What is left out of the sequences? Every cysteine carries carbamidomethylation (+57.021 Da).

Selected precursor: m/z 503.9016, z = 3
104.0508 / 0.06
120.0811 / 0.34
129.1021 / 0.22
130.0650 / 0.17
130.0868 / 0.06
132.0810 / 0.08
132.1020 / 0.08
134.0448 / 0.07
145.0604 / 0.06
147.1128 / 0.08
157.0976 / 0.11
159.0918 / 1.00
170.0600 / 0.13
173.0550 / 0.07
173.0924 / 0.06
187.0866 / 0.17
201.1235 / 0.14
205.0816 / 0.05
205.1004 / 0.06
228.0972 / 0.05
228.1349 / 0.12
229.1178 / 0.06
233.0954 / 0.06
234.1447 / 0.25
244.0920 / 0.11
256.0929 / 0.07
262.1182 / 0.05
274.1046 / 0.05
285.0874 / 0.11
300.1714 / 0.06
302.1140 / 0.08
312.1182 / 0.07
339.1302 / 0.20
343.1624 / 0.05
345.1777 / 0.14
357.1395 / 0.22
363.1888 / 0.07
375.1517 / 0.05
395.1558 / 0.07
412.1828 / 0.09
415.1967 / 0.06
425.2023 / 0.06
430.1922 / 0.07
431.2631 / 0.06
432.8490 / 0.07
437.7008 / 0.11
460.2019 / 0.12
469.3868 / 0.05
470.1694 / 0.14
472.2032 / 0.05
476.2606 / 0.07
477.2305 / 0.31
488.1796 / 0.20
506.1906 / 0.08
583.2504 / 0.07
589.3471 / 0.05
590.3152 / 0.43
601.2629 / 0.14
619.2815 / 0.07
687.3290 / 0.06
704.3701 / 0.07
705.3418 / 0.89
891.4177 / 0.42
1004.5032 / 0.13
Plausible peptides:
  DGTTMLWDLNESK | almost certain, 99%
Mods: none | Chemical formula: C64H100N16O24S | Bonds covered: 11 of 12 | Protein match: Guanine nucleotide-binding protein subunit beta-like protein (SMACR_07639, A0A8S9A073) | Residues: 213-225 | Species: Sordaria macrospora
What each peak is: 147.1128 [y1]; 234.1447 [y2]; 363.1888 [y3]; 477.2305 [y4]; 590.3152 [y5]; 705.3418 [y6]; 891.4177 [y7]; 1004.5032 [y8]; 173.0550 [b2]; 274.1046 [b3]; 375.1517 [b4]; 506.1906 [b5]; 619.2815 [b6]; 129.1021 [y1-H2O]; 130.0868 [y1-NH3]; 345.1777 [y3-H2O]; 173.0924 [y3-H2O++]; 460.2019 [y4-NH3]; 687.3290 [y6-H2O]; 437.7008 [y7-NH3++]; 256.0929 [b3-H2O]; 357.1395 [b4-H2O]; 488.1796 [b5-H2O]; 601.2629 [b6-H2O]; 145.0604 [a2]; 201.1235 [int DL-CO]; 205.1004 [int TM-CO]; 228.1349 [int LN]; 229.1178 [int DL]; 233.0954 [int TM]; 244.0920 [int NE]; 300.1714 [int LW]; 302.1140 [int WD]; 343.1624 [int DLN]; 415.1967 [int LWD]; 472.2032 [int DLNE]; 104.0508 [imm(M)]; 159.0918 [imm(W)]

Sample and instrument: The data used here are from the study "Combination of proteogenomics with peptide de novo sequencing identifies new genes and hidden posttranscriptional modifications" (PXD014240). Sample species: Sordaria macrospora. The peptides result from digestion with trypsin.